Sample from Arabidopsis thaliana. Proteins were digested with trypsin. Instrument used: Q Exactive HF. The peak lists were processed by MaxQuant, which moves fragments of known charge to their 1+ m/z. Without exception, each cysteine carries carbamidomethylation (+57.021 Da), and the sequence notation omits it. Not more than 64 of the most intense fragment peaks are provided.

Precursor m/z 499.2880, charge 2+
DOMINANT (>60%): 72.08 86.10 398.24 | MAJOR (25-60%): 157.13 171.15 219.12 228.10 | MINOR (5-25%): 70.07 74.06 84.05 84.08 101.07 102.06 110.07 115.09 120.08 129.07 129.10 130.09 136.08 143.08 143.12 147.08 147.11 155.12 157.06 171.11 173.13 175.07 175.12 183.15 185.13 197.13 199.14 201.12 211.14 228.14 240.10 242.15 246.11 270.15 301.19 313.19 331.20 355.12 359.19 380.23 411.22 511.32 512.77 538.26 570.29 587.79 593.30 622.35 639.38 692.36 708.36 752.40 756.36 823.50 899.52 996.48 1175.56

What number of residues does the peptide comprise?
10 residues long.

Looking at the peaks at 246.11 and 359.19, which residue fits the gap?
The gap is 113.08, which matches leucine or isoleucine (L/I), residue mass 113.08.

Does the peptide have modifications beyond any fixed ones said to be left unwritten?
Negative.

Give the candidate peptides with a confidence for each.
SSAIQLPPGK
Confidence: 99%

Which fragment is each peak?
y1 +K	147.11
y3 +PG	301.19
y4 +P	398.24
y5 +L	511.32
y6 +Q	639.38
y8 +AI	823.50
b2 +SS	175.07
b3 +A	246.11
b4 +I	359.19
y1-H2O	129.10
y1-NH3	130.09
y4-H2O	380.23
y6-NH3	622.35
b2-H2O	157.06
b3-H2O	228.10
a2	147.08
a4	331.20
internal AIQ	313.19
P immonium	70.07
Q-NH3 immonium	84.05
K-NH3 immonium	84.08
L/I immonium	86.10
Q immonium	101.07

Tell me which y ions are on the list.
y1, y3, y4, y5, y6 and y8.

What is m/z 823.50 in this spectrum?
Identity of m/z 823.50: y8 - the last 8 residues (AIQLPPGK), charge 1+.

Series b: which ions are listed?
b2, b3 and b4.